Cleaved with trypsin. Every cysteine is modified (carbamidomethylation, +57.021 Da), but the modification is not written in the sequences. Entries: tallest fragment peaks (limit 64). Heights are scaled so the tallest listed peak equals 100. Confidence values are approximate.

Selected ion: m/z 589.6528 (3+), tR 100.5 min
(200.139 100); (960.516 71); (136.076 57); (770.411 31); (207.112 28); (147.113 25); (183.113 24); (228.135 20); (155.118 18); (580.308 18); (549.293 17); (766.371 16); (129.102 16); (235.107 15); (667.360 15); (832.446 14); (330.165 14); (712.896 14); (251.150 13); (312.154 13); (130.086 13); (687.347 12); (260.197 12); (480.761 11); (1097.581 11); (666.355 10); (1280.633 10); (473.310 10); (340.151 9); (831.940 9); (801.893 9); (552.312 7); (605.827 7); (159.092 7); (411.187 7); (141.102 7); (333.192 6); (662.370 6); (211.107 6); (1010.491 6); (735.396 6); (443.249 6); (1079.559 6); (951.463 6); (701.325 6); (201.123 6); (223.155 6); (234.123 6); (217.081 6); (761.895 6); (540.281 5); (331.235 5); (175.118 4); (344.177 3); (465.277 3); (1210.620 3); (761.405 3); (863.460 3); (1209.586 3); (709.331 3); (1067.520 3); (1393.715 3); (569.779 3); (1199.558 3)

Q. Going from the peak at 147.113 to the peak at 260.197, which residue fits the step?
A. The observed gap, 113.084, agrees with the residue mass of leucine or isoleucine (L/I), 113.084.

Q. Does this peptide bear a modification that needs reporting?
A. Negative.

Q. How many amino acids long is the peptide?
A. Length: 16 residues.

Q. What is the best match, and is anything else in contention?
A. NLDTLLHPQFDAAALK
Match confidence: 99%
Other candidates: -

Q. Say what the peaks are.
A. 129.102 -> y1-H2O | 130.086 -> y1-NH3 | 147.113 -> y1 | 200.139 -> a2 | 211.107 -> b2-NH3 | 217.081 -> internal-DT | 223.155 -> internal-LH-CO | 228.135 -> b2 | 251.150 -> internal-LH | 260.197 -> y2 | 312.154 -> internal-LDT-H2O | 330.165 -> internal-LDT | 331.235 -> y3 | 443.249 -> internal-LDTL | 473.310 -> y5 | 480.761 -> y9^2 | 540.281 -> y10-H2O^2 | 549.293 -> y10^2 | 605.827 -> y11^2 | 662.370 -> y12^2 | 712.896 -> y13^2 | 735.396 -> y7 | 761.405 -> y14-H2O^2 | 761.895 -> y14-NH3^2 | 770.411 -> y14^2 | 863.460 -> y8 | 960.516 -> y9 | 1079.559 -> y10-H2O | 1097.581 -> y10